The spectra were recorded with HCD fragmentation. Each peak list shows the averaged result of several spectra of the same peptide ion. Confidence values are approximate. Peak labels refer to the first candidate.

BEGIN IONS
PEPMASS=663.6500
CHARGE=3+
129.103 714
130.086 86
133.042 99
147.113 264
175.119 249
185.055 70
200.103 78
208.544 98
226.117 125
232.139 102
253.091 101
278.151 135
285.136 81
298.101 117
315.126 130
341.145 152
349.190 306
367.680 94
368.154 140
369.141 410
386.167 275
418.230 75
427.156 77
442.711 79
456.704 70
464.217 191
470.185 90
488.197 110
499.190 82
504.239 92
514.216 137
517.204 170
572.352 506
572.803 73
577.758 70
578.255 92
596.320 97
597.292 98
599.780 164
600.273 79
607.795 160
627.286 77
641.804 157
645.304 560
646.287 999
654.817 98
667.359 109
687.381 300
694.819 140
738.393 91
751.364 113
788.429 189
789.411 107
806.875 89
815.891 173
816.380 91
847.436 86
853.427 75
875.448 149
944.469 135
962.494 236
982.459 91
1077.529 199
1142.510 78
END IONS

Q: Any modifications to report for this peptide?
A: Yes - carbamidomethylation on C9.

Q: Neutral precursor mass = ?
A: Subtract 1.00728 from the m/z and multiply the result by 3: 1987.928 Da.

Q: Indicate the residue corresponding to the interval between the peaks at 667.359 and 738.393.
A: gap=71.034; residue=alanine (A); residue mass=71.037

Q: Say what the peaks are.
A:
ion	m/z
Imm-C(cam)	133.042
y1	175.119
y2	232.139
b7 2+	367.680
b9 2+	504.239
y5	596.320
b6-H2O	645.304
y12-H2O 2+	654.817
y6	667.359
y7	738.393
b8	847.436
y8	853.427
y9	982.459
y10	1142.510

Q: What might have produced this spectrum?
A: TSHSHIALC(cam)EDAANHIGR
Confidence: 0.99

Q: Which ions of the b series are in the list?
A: b7, b8 and b9.

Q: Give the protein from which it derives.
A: Ribosomal RNA small subunit methyltransferase E (rsmE, P0AGL7), residues 13 to 30.

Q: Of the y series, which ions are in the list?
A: y1, y2, y5, y6, y7, y8, y9 and y10.